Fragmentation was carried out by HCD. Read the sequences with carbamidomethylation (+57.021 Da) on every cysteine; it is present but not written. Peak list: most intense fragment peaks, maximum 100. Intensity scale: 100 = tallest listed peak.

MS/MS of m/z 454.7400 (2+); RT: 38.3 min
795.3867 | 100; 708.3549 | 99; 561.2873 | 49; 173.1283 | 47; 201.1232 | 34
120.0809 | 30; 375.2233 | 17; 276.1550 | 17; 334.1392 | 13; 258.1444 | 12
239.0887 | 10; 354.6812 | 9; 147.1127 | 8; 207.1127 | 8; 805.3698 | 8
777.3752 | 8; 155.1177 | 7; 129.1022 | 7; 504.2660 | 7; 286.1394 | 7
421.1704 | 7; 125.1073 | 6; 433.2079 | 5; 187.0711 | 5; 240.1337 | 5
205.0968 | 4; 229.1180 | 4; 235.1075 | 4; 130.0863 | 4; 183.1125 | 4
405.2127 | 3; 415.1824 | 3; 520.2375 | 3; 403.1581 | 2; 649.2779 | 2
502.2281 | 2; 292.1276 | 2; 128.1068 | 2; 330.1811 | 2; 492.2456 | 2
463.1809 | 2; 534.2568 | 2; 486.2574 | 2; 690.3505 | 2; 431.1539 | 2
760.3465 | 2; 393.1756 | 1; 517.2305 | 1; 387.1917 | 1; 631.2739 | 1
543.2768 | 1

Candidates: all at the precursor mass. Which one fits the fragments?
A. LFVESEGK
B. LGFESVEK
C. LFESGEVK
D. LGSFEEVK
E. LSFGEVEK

E. b and y ions that find a matching peak: 2 for A, 5 for B, 4 for C, 7 for D and 11 for E.

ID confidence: near certain, 99%
Marked peaks: imm. F (120.0809) | y1-H2O (129.1022) | y1-NH3 (130.0863) | y1 (147.1127) | a2 (173.1283) | b2-H2O (183.1125) | int(GE) (187.0711) | b2 (201.1232) | int(FG) (205.0968) | int(SF-CO) (207.1127) | int(EV) (229.1180) | int(SF) (235.1075) | y2-H2O (258.1444) | y2 (276.1550) | int(GEV) (286.1394) | int(SFG) (292.1276) | b3-H2O (330.1811) | int(FGE) (334.1392) | y6²⁺ (354.6812) | y3 (375.2233) | b4 (405.2127) | int(GEVE) (415.1824) | int(SFGE) (421.1704) | int(FGEV) (433.2079) | y4-H2O (486.2574) | y4 (504.2660) | b5 (534.2568) | y5-H2O (543.2768) | y5 (561.2873) | y6-H2O (690.3505) | y6 (708.3549) | y7-H2O (777.3752) | y7 (795.3867)